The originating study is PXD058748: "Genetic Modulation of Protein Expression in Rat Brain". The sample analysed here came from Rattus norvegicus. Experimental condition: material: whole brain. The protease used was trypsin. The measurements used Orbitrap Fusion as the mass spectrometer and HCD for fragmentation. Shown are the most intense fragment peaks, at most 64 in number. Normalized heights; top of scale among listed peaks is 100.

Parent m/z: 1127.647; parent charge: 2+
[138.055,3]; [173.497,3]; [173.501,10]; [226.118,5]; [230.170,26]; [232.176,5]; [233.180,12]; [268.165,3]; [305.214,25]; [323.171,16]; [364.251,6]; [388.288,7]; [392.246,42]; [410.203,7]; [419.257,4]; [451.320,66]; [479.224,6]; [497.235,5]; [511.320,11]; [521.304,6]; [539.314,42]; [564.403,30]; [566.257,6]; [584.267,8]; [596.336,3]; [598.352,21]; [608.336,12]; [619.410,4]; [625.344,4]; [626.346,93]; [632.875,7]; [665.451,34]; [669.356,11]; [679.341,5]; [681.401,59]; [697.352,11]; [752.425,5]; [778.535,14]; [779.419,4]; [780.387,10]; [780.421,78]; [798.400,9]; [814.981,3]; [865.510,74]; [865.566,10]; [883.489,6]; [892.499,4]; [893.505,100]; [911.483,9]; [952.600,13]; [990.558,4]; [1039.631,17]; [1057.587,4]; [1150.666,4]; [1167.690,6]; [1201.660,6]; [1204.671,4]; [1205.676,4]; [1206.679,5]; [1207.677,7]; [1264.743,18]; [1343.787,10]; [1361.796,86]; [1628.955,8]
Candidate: (+304.21)-SFSPGLPPQSSSLTLK(+304.21)
Estimated confidence: near certain
Competing matches: nothing close
Elemental formula: C90[13C]14H170N20[15N]4O30 | Calculated mass: 2253.2866 Da | Intensity explained: 83% | Measured neutral mass: 2253.279 Da | Stretches of unproven order: P4-G5
Assignments:
* 451.320 = y1
* 564.403 = y2
* 665.451 = y3
* 778.535 = y4
* 865.566 = y5
* 952.600 = y6
* 1039.631 = y7
* 1167.690 = y8
* 1264.743 = y9
* 632.875 = y9(2+)
* 1361.796 = y10
* 681.401 = y10(2+)
* 1628.955 = y13
* 814.981 = y13(2+)
* 392.246 = b1
* 539.314 = b2
* 626.346 = b3
* 780.421 = b5
* 893.505 = b6
* 990.558 = b7
* 1150.666 = y8-NH3
* 1343.787 = y10-H2O
* 521.304 = b2-H2O
* 608.336 = b3-H2O
* 364.251 = a1
* 511.320 = a2
* 598.352 = a3
* 752.425 = a5
* 865.510 = a6
* 226.118 = int(PQ)
* 268.165 = int(PGL)
* 323.171 = int(PPQ)
* 410.203 = int(PPQS)
* 497.235 = int(PPQSS)
* 584.267 = int(PPQSSS)
* 305.214 = intact tag